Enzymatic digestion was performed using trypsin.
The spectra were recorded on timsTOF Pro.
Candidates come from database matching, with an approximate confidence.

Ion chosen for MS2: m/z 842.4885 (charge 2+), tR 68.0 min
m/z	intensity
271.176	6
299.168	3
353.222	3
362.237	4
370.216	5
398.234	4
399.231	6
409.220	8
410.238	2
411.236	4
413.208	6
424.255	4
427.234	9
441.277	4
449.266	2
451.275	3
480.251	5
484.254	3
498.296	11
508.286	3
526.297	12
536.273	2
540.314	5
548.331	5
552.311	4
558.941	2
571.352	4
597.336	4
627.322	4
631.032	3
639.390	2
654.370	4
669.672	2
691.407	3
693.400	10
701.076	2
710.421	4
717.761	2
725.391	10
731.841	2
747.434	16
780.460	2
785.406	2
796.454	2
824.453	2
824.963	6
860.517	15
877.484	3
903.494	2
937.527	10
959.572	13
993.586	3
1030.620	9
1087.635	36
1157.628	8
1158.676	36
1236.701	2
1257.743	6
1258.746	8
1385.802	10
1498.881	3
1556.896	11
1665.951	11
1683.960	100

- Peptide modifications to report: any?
  No, there is none to report.

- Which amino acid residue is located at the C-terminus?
  It is lysine (K).

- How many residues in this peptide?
  The peptide has 20 residues.

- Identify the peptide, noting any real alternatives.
  GAGIGAVAGAVLGAAVSSKK (prob. 99%)

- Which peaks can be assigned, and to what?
  a4 (271.176), b4 (299.168), y3 (362.237), a6 (399.231), b6-H2O (409.220), b6 (427.234), y4 (449.266), a7 (498.296), b7-H2O (508.286), b7 (526.297), y5 (548.331), b8 (597.336), b9 (654.370), y16++ (693.400), b10 (725.391), y8 (747.434), b11 (824.453), y9 (860.517), b12 (937.527), y10 (959.572), y11 (1030.620), y12 (1087.635), y13 (1158.676), y14 (1257.743), y14 isotope (1258.746), y16 (1385.802), y17 (1498.881), prec (1683.960)

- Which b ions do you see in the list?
  b4, b6, b7, b8, b9, b10, b11 and b12.

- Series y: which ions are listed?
  y3, y4, y5, y8, y9, y10, y11, y12, y13, y14, y16 and y17.

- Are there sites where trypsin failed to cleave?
  The chain stayed uncut after K19, which makes 1.